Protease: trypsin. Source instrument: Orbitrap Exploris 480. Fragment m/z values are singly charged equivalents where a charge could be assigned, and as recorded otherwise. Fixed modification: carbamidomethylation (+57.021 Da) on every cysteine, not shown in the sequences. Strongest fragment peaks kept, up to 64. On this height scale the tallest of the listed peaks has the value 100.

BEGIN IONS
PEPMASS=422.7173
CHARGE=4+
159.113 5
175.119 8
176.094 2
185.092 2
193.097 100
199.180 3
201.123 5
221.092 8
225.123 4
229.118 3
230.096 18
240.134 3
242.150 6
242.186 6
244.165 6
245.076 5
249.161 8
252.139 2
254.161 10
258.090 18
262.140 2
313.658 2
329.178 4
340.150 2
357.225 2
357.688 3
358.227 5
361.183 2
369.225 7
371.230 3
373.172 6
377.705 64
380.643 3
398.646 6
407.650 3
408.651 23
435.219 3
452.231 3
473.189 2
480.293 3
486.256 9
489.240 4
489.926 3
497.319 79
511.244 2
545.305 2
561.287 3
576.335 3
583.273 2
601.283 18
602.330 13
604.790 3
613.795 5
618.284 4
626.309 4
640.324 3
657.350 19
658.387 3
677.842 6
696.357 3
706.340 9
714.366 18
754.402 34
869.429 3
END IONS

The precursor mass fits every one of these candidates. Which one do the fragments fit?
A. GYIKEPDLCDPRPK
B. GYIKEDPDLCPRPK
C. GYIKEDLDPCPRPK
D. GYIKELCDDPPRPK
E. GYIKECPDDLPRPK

Answer: C, GYIKEDLDPCPRPK.

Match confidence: 99%
Peak labels: a2 at 193.10, y4 at 497.32, y6++ at 377.71, y6 at 754.40, y5 at 657.35, PC internal at 258.09, PC-CO internal at 230.10, PR internal at 254.16, IKED internal at 486.26, b6 at 706.34, y4++ at 249.16, b2 at 221.09, KED internal at 373.17, y11++ at 677.84, y2 at 244.17, IK internal at 242.19, ED internal at 245.08, y10++ at 613.80, DL-CO internal at 201.12, y5++ at 329.18, DL internal at 229.12, y11+++ at 452.23, y7++ at 435.22, y7 at 869.43, y10-H2O++ at 604.79, IKE internal at 371.23, y4-NH3 at 480.29, y12+++ at 489.93, y5-NH3 at 640.32, y6+++ at 252.14, EDLD internal at 473.19, PCPR internal at 511.24